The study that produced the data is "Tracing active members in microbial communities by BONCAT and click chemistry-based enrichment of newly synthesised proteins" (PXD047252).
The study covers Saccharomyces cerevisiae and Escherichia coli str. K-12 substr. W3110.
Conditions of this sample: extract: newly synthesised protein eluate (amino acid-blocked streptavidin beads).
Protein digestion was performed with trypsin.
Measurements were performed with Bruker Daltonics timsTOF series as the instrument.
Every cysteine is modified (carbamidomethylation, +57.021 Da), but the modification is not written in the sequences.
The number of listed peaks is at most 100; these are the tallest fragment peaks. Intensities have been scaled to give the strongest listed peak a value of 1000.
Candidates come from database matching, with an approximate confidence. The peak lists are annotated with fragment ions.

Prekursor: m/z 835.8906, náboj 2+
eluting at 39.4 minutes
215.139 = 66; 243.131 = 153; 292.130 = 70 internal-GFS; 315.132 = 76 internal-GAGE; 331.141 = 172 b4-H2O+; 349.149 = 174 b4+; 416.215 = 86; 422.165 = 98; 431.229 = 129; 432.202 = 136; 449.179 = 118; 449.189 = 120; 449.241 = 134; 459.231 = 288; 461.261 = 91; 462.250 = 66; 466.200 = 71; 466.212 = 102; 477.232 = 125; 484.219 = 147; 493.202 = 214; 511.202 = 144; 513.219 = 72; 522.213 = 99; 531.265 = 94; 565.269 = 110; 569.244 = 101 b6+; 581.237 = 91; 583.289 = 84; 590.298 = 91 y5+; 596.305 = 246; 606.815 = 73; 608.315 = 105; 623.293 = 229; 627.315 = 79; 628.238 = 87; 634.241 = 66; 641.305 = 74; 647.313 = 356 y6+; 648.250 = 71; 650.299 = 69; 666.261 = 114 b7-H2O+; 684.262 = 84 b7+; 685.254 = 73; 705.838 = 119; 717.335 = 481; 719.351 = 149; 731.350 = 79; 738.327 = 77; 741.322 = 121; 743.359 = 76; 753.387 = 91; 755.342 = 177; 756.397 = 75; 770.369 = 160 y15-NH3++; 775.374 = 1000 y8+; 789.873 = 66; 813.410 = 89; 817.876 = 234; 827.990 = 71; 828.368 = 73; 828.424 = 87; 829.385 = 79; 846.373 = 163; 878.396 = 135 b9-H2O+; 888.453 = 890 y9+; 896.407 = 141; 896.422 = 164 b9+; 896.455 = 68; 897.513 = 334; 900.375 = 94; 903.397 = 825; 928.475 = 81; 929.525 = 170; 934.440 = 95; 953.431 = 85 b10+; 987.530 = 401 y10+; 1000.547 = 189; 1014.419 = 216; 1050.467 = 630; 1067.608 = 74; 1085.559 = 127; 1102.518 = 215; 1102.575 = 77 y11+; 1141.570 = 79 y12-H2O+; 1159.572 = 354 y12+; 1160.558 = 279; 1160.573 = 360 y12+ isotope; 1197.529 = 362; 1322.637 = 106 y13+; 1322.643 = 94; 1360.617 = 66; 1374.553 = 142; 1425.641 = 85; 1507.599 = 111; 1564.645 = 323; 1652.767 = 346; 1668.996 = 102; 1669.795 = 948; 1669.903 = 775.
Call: GGFSYGDVLGAGEGWAK (near certain)
Modifications: none; Formula: C76H107N19O24; Calculated mass: 1669.7736 Da; Precursor mass error: -4.2 ppm; Share of listed intensity explained: 28%; Cleavages seen: 9 of 16; Cleavage: one end was not made by the enzyme